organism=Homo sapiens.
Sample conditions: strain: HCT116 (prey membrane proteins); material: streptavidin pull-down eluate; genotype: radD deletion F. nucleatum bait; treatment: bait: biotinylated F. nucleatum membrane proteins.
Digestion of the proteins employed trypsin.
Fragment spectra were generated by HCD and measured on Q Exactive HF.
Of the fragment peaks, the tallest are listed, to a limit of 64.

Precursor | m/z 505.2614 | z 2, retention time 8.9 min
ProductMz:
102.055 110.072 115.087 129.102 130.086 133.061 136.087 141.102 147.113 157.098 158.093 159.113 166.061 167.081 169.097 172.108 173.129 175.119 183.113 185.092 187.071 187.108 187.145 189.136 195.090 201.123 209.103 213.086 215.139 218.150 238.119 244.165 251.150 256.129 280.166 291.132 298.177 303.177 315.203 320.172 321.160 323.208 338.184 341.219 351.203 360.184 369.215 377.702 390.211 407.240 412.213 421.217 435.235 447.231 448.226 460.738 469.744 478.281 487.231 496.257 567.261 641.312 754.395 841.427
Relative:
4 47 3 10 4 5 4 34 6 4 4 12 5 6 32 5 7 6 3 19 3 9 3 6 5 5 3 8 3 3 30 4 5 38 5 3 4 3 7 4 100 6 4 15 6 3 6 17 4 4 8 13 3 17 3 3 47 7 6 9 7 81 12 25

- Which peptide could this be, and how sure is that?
  APTVHEMPK
ID confidence: fairly confident
Close rivals: n/a

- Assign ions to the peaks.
  102.055 immonium E, 110.072 immonium H, 129.102 y(1)-H2O, 130.086 y(1)-NH3, 141.102 a(2), 147.113 y(1), 169.097 b(2), 173.129 internal-TV-CO, 183.113 internal-TV-H2O, 201.123 internal-TV, 244.165 y(2), 280.166 internal-PTV-H2O, 298.177 internal-PTV, 320.172 internal-TVH-H2O, 321.160 y(5)^2, 338.184 internal-TVH, 341.219 a(4), 351.203 b(4)-H2O, 369.215 b(4), 412.213 y(7)-H2O^2, 421.217 y(7)^2, 435.235 internal-PTVH, 460.738 y(8)-H2O^2, 469.744 y(8)^2, 487.231 y(4)-NH3, 496.257 precursor-H2O^2, 641.312 y(5), 841.427 y(7)